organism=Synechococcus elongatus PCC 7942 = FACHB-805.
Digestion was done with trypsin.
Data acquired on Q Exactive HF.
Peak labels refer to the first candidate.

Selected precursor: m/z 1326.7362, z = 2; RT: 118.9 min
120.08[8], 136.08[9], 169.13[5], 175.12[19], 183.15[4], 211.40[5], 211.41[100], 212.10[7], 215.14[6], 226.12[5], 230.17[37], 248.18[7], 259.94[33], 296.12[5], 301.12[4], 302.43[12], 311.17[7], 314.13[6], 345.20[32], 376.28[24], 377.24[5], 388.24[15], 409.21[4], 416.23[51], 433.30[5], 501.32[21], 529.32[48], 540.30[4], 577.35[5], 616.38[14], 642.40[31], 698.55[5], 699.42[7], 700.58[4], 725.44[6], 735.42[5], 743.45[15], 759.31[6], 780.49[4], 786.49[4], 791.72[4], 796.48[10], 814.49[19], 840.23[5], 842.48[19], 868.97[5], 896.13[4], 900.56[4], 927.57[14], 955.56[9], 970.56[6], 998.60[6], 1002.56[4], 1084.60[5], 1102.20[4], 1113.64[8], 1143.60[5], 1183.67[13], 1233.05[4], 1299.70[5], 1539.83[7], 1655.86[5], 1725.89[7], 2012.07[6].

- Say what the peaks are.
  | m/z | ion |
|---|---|
| 175.12 | y1+ +R |
| 616.38 | y5+ |
| 842.48 | y7+ +PE |
| 955.56 | y8+ +I |
| 1084.60 | y9+ +E |
| 1183.67 | y10+ +V |
| 1539.83 | y13+ +QLD |
| 1725.89 | y15+ +AD |
| 345.20 | b1+ +(tmt)-D |
| 416.23 | b2+ +A |
| 529.32 | b3+ +I |
| 642.40 | b4+ +L |
| 743.45 | b5+ +T |
| 814.49 | b6+ +A |
| 927.57 | b7+ +L |
| 998.60 | b8+ +A |
| 1113.64 | b9+ +D |
| 725.44 | b5-H2O+ |
| 796.48 | b6-H2O+ |
| 388.24 | a2+ |
| 501.32 | a3+ |
| 786.49 | a6+ |
| 215.14 | internal-LT |
| 296.12 | internal-PES-H2O |
| 314.13 | internal-PES |
| 540.30 | internal-PESLL |
| 230.17 | whole tag |

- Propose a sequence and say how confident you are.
  (tmt)-DAILTALADQLDVEIPESLLQR 99%

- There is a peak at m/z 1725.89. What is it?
  The identity of the m/z 1725.89 peak is y15+: the last 15 residues (ADQLDVEIPESLLQR), charge 1+.

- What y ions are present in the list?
  y1, y5, y7, y8, y9, y10, y13 and y15.

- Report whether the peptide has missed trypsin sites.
  Count: 0.

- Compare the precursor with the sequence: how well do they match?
  The m/z calculates to 1326.7365, so the error is -0.2 ppm.